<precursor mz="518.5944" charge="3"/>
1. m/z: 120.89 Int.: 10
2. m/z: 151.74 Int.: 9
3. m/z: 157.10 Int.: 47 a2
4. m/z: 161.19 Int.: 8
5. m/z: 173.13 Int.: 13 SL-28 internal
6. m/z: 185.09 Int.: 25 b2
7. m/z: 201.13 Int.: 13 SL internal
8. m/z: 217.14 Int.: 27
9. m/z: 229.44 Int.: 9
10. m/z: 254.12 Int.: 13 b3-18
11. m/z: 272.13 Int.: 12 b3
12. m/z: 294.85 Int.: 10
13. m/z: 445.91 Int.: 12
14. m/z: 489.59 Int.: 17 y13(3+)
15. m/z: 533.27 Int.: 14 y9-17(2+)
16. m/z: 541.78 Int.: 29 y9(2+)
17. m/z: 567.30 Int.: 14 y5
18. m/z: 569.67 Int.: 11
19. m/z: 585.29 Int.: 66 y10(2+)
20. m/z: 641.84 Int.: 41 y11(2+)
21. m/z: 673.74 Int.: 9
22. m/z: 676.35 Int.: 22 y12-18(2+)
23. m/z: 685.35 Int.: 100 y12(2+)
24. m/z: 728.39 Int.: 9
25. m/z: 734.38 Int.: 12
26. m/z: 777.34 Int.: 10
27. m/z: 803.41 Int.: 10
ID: SPSLSPFRDFGTSR
Confidence: 0.90
Not ruled out: none in contention
Mods: none
Elemental formula: C68H104N20O22
Monoisotopic mass: 1552.7634 Da
Precursor error: -1.3 ppm
Matched intensity: 74%
Bond coverage: 6 of 13
Source protein: AT-rich interactive domain-containing protein 4A isoform X2 (LOC113504862, A0A7E5WQX1)
Position in protein: 953-966
Neutral mass: 1552.761 Da
Order taken from the database: P6-D9, F10-R14

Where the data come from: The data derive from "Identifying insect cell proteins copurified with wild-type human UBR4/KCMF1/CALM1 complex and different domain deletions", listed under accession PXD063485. Sample species: Trichoplusia ni. Sample details: strain: High Five cells; material: purified recombinant human UBR4/KCMF1/CALM1 complex with copurified insect proteins; extract: HisTrap affinity and size-exclusion purification. Peptides were produced with trypsin as the protease. The fragmentation method was HCD, and the measurements were made on Orbitrap Exploris 480.